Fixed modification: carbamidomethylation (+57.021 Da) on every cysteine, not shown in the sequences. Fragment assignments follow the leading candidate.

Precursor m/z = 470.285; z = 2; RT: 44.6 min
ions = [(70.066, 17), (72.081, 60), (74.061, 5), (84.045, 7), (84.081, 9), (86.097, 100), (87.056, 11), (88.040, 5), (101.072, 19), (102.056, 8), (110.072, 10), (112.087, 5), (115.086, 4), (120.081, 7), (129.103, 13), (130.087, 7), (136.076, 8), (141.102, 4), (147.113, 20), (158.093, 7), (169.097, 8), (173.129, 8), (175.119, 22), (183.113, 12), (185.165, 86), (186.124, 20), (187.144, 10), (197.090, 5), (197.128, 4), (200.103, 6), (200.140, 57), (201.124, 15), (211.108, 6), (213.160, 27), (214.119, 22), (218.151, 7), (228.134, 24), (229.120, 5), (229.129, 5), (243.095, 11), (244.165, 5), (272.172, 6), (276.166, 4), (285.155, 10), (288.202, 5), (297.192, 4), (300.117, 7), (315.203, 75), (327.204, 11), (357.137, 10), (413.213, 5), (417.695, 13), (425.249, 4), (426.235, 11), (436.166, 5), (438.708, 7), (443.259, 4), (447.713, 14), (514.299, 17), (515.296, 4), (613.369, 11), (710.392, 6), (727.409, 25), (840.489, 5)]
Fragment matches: 147.11 is y1, 218.15 is y2, 315.20 is y3, 443.26 is y4, 514.30 is y5, 613.37 is y6, 727.41 is y7, 840.49 is y8, 213.16 is b2, 327.20 is b3, 129.10 is y1-H2O, 130.09 is y1-NH3, 200.14 is y2-H2O, 201.12 is y2-NH3, 297.19 is y3-H2O, 425.25 is y4-H2O, 426.24 is y4-NH3, 710.39 is y7-NH3, 185.17 is a2, 141.10 is internal PA-CO, 169.10 is internal PA, 186.12 is internal NV-CO, 200.10 is internal AQ, 214.12 is internal NV, 228.13 is internal LN, 285.16 is internal NVA, 413.21 is internal NVAQ, 70.07 is immonium P, 72.08 is immonium V, 84.05 is immonium Q-NH3, 84.08 is immonium K-NH3, 86.10 is immonium L/I, 87.06 is immonium N, 101.07 is immonium Q
Best match: VLNVAQPAK
ID confidence: near certain, 99%
Runners-up: none
Mods: none | Matched intensity: 76% | Neutral mass: 938.555 Da | Stretches of unproven order: none

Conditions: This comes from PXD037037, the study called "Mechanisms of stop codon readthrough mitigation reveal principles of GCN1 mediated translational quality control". Species in the dataset: Caenorhabditis elegans and Homo sapiens. Proteins were cut into peptides with trypsin. Recorded with HCD fragmentation (instrument: Q Exactive HF).